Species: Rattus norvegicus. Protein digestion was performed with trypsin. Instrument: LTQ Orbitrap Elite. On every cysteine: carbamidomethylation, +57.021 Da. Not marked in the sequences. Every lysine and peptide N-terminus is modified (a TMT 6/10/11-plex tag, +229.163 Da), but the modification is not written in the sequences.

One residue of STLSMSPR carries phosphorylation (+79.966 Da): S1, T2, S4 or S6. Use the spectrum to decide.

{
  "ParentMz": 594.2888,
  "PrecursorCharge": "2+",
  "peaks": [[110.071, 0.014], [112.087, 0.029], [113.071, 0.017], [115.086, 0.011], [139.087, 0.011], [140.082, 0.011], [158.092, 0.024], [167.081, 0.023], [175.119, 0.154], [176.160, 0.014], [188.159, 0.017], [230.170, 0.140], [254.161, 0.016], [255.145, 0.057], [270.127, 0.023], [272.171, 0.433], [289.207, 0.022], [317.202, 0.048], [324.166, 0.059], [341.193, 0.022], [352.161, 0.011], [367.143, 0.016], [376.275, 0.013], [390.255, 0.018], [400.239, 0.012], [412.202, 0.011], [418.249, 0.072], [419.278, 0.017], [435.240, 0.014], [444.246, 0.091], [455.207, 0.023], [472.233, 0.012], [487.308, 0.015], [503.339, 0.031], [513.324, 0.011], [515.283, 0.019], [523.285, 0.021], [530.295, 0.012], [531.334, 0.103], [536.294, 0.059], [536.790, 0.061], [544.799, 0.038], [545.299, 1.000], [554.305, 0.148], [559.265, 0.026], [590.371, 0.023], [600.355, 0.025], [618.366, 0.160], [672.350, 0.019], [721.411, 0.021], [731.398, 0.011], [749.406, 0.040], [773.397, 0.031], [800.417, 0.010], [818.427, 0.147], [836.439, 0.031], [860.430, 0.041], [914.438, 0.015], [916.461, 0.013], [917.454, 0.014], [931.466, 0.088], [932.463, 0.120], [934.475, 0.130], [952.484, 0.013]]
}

Result: site S6, STLSMS(+79.97)PR. Fits S6, not S4: b4 at 618.366 and b5 at 749.406. A modification at S6 accounts for b2 at 418.249, b3 at 531.334 and b4 at 618.366, whereas one at T2 does not. Compatible with b2 at 418.249, b3 at 531.334 and b4 at 618.366: S6. Not compatible: S1.

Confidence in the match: 99%
Fragment ions:
* 112.087 = Imm-R-NH3
* 158.092 = y1-NH3
* 175.119 = y1
* 230.170 = tag ion
* 254.161 = y2-H2O
* 255.145 = y2-NH3
* 272.171 = y2
* 289.207 = a1
* 317.202 = b1
* 341.193 = y3-H3PO4
* 390.255 = a2
* 400.239 = b2-H2O
* 418.249 = b2
* 472.233 = y4-H3PO4
* 503.339 = a3
* 513.324 = b3-H2O
* 531.334 = b3
* 545.299 = p-H3PO4(2+)
* 559.265 = y5-H3PO4
* 590.371 = a4
* 600.355 = b4-H2O
* 618.366 = b4
* 672.350 = y6-H3PO4
* 721.411 = a5
* 731.398 = b5-H2O
* 749.406 = b5
* 773.397 = y7-H3PO4
* 818.427 = b6-H3PO4